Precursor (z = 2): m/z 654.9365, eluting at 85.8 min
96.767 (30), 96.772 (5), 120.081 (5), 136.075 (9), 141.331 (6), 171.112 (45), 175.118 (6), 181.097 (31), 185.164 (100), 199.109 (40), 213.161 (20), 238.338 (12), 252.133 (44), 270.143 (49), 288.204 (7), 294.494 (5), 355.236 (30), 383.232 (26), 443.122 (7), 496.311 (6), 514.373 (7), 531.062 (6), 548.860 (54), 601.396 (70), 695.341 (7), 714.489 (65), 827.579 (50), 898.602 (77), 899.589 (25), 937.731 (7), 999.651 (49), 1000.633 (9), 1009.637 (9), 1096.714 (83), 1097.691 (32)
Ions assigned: 175.12 = y1, 288.20 = y2, 514.37 = y4, 601.40 = y5, 714.49 = y6, 827.58 = y7, 898.60 = y8, 999.65 = y9, 1096.71 = y10, 548.86 = y10++, 213.16 = b2, 185.16 = a2, 171.11 = int PT-CO, 181.10 = int PT-H2O, 199.11 = int PT, 252.13 = int PTA-H2O, 270.14 = int PTA, 383.23 = int IPTA, 496.31 = int PTALL
Possible peptides:
1. VIPTALLSLLLR 99%
PTMs: none | Calculated monoisotopic mass: 1307.8541 Da | Mass error: +3.4 ppm | Matched intensity: 80% | Bond coverage: 9 of 11 | Organism: Rattus norvegicus | Neutral mass: 1307.858 Da | Residues the ladder does not order: V1-I2

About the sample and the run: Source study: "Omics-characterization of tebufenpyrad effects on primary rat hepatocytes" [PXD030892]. The origin of the sample is Rattus norvegicus. The sample: treatment: vehicle (DMSO); dose: 0 µM (1% DMSO); time: 24 h. Protease used: trypsin. Mass spectrometer used: Q Exactive.